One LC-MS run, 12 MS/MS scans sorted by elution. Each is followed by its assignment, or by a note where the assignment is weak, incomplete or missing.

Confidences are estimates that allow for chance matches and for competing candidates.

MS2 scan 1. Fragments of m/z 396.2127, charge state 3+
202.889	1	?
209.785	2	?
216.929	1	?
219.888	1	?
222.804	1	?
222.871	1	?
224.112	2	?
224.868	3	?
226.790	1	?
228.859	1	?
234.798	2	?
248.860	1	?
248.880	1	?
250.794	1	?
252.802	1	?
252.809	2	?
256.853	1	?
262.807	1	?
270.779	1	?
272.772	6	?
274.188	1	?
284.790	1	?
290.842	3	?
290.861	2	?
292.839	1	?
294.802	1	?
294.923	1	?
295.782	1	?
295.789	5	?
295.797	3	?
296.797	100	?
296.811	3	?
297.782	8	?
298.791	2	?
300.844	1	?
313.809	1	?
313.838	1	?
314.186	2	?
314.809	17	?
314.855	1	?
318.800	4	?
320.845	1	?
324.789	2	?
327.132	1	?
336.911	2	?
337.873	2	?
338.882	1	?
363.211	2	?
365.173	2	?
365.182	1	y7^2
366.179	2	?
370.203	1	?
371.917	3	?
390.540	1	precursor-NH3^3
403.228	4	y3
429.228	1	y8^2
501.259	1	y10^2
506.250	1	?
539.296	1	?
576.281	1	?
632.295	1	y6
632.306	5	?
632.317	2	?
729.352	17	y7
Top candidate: GKSGKPGGDVRE, probable

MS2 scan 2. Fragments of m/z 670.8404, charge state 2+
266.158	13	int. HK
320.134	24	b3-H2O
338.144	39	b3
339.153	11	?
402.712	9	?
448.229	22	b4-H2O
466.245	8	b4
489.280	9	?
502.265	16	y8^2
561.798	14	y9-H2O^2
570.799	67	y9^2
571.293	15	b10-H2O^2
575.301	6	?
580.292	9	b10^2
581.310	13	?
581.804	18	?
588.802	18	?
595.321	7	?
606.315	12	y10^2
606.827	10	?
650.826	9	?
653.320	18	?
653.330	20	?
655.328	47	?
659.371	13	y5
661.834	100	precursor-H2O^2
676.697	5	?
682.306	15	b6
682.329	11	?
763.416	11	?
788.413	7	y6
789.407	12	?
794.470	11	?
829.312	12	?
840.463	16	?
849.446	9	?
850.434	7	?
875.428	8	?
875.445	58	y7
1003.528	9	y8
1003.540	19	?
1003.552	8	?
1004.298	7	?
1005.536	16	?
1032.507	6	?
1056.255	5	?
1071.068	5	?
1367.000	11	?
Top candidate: EAHKSEIAHRY, confident

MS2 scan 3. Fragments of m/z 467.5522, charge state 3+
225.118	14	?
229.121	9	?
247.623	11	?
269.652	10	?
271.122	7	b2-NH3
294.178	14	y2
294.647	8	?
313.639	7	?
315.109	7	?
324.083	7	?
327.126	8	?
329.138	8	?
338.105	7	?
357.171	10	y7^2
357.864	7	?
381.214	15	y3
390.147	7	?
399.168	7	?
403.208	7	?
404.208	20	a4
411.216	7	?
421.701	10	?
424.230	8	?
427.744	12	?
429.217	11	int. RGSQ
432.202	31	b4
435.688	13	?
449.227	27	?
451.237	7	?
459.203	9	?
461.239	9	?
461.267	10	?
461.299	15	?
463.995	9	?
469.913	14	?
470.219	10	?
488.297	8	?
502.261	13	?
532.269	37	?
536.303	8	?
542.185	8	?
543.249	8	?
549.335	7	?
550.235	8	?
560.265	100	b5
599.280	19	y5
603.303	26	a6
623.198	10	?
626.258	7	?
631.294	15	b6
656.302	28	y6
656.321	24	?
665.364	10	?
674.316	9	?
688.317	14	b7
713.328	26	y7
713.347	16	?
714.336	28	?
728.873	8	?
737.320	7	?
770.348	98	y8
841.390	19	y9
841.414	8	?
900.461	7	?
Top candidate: MRGSQAGGGMSSFK, confident

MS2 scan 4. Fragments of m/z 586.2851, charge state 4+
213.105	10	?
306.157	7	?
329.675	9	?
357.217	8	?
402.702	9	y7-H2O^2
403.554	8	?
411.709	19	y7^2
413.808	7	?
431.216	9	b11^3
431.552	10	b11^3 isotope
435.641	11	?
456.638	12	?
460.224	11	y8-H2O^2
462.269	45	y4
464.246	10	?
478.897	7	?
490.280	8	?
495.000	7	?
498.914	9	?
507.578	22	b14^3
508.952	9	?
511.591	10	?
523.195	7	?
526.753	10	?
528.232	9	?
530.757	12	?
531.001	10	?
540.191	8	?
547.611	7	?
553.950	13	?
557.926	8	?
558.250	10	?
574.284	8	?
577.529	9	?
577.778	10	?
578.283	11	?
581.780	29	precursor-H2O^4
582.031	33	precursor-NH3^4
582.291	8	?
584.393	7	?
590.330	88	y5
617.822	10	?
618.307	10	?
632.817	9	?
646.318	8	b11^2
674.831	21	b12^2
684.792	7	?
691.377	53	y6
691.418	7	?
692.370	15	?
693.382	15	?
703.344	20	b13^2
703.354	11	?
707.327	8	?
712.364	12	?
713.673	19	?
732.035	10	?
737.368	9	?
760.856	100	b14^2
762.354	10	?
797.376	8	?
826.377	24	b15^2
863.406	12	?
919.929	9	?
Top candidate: MQSQRRVYGQGGGDMTQTRVS, probable

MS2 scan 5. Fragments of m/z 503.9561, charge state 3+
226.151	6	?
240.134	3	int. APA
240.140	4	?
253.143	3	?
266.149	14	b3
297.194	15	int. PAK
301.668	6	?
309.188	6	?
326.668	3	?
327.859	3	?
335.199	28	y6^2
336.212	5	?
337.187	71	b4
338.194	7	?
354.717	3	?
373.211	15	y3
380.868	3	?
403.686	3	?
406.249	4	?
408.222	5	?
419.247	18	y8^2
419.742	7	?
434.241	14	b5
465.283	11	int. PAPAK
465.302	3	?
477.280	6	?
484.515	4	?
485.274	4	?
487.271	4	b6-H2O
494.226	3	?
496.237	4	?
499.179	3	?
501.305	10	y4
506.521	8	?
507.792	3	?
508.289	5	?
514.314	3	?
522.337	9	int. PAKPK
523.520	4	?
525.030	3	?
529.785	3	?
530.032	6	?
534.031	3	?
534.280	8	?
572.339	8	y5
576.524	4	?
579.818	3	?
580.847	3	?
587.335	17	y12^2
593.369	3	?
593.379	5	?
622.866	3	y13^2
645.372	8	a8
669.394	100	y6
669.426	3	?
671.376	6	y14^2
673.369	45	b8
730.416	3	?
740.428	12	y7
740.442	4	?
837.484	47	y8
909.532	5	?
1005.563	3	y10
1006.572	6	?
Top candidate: PAPAPAPAPAPAKPKE, confident

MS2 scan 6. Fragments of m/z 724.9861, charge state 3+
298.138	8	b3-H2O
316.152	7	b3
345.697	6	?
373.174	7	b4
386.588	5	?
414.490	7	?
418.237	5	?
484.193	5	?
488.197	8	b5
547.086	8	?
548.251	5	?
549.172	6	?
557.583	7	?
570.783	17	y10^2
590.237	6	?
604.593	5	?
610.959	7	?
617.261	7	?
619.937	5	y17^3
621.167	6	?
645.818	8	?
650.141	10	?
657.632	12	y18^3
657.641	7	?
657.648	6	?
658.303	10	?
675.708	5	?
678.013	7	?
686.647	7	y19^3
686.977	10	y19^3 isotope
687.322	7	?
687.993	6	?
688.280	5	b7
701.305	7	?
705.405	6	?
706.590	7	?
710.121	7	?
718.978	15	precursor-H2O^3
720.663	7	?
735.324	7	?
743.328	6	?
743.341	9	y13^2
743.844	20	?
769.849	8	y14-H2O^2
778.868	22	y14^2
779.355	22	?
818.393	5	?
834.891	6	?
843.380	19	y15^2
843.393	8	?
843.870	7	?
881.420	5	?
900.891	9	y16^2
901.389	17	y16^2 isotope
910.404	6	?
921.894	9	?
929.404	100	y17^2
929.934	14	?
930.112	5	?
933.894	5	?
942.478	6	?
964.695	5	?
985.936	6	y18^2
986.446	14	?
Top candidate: DSIGDEASEEMSSSSSSRRR, probable

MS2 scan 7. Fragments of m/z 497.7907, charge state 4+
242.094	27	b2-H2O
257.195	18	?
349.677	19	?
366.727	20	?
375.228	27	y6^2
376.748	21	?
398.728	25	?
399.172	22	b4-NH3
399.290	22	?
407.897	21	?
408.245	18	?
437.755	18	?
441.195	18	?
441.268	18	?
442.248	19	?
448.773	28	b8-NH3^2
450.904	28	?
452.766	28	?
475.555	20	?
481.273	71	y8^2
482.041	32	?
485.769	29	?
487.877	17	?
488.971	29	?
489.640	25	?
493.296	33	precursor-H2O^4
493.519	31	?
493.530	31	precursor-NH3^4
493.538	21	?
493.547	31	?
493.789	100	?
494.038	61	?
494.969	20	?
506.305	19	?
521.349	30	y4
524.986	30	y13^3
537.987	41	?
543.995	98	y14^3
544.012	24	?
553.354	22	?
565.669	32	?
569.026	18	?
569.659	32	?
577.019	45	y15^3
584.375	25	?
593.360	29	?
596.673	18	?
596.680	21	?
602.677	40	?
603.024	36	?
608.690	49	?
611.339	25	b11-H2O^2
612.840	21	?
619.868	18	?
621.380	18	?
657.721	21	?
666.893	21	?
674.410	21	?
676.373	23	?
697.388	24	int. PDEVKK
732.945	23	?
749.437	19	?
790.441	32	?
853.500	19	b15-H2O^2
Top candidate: QMVGLKKKNPDEVKKVF, probable

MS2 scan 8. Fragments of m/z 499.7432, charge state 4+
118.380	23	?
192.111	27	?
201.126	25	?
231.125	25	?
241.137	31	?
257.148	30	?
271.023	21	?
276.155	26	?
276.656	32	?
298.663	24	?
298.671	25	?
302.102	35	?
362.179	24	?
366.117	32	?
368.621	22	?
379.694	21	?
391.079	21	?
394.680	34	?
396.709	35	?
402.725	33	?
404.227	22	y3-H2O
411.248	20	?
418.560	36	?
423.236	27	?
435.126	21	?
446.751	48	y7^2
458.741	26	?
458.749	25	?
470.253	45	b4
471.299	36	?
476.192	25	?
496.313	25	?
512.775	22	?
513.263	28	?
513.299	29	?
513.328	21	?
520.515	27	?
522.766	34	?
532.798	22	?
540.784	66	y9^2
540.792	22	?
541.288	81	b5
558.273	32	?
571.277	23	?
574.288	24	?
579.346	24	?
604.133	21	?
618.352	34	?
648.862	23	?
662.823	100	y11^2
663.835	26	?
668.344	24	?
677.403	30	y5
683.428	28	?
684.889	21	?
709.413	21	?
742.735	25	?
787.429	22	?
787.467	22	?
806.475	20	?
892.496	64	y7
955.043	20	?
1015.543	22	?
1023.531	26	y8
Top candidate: HKGFAMDEGMSQVRKQF, probable

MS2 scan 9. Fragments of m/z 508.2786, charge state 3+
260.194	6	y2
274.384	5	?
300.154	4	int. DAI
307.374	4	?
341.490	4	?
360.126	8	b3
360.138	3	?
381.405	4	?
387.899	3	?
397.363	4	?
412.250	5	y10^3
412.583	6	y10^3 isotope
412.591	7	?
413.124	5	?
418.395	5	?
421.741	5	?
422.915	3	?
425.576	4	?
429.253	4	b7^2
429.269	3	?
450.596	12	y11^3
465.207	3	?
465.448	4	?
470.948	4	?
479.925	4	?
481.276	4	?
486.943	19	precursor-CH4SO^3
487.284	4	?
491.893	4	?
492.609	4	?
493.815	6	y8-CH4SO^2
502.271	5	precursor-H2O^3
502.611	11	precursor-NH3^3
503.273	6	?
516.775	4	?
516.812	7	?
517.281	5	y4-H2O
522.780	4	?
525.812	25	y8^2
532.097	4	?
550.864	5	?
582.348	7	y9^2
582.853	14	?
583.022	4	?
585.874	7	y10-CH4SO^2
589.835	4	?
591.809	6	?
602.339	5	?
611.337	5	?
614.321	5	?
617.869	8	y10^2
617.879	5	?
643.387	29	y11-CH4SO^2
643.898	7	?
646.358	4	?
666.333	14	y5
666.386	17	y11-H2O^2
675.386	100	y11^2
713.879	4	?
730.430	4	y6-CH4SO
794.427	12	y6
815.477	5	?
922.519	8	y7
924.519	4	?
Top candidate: [Acetyl]-MDAIKKKMQM[Oxidation]LK, likely; [Acetyl]-MDAIKKKM[Oxidation]QMLK, unlikely
Same sequence; the site is what is uncertain.

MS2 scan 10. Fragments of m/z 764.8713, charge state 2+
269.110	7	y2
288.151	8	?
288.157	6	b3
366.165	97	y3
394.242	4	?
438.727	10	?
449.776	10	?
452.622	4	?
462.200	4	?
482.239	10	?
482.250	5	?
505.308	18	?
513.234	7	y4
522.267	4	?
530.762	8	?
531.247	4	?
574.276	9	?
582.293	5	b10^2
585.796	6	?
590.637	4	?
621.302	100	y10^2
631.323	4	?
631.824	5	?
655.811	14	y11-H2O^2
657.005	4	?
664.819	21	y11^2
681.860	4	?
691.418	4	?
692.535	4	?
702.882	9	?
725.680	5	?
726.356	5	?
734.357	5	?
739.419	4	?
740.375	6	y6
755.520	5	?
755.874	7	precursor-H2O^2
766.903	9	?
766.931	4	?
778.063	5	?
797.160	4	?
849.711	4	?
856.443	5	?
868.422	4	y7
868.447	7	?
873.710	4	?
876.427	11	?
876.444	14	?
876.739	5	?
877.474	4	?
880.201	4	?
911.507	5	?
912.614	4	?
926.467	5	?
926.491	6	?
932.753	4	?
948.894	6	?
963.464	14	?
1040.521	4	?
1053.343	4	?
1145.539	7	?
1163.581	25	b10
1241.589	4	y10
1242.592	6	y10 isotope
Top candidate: SLSPFEQRAFPSY, confident

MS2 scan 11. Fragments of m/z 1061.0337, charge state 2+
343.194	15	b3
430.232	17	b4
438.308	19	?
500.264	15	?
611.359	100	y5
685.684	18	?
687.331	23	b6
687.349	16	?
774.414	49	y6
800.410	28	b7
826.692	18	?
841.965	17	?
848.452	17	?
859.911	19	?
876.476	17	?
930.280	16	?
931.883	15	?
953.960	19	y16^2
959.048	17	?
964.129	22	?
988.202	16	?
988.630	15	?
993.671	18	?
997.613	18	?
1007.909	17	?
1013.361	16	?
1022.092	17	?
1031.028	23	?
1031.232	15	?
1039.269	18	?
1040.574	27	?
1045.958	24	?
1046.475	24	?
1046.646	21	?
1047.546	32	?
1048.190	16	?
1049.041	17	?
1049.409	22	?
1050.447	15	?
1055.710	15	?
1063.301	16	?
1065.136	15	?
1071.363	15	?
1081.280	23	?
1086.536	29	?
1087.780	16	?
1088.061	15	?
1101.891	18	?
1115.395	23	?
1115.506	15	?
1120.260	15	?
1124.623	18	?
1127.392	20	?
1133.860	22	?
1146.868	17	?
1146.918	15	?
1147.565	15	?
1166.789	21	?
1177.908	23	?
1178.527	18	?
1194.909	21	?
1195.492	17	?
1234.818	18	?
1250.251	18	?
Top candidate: TLQSEQLSDPFTYGFFKI, probable

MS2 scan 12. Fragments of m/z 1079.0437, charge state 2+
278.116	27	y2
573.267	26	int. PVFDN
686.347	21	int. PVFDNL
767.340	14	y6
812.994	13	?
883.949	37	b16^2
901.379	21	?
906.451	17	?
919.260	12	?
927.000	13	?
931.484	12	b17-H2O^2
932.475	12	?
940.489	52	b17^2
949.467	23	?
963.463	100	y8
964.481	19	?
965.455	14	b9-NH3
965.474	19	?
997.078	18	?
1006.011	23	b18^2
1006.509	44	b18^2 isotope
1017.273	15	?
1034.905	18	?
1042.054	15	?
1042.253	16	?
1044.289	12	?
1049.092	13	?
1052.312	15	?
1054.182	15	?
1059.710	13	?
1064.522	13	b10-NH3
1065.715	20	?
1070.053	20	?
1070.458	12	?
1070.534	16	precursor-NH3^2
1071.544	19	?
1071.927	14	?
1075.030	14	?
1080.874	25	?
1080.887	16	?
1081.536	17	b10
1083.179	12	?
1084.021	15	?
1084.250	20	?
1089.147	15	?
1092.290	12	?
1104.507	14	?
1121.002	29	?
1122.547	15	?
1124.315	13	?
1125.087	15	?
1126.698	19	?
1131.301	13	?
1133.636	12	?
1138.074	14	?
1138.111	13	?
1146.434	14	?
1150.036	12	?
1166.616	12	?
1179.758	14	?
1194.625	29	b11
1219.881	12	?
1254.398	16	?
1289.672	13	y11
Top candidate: GYPHISVNNVLPVFDNLMQ, probable

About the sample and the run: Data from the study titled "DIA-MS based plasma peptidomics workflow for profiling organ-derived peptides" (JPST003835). The specimen is from Mus musculus. The sample: material: muscle; extract: endogenous peptide extract. The peptides were measured without protease digestion. Instrument for these spectra: timsTOF HT.